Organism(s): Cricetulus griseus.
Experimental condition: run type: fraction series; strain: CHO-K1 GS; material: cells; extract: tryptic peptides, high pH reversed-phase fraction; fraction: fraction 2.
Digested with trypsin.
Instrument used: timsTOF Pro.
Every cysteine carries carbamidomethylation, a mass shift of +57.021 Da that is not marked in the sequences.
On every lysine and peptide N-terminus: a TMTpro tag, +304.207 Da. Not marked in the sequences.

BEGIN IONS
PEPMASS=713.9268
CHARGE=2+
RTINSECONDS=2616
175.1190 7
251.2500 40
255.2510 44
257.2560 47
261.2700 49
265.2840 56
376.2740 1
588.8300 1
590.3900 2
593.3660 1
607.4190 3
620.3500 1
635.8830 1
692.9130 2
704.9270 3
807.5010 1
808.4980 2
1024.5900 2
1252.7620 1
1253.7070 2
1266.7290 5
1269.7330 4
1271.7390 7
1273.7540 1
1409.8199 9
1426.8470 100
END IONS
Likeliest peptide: VSEAEKR (90%)
Theoretical neutral mass: 1425.8437 Da | Measured neutral mass: 1425.839 Da | Residues whose order the peaks leave open: V1-E3, A4-E5
Peak identities: {"1426.8470": "p", "175.1190": "y1", "704.9270": "p-H2O²⁺", "607.4190": "y2", "590.3900": "y2-NH3", "620.3500": "b3", "807.5010": "y4", "1252.7620": "b6"}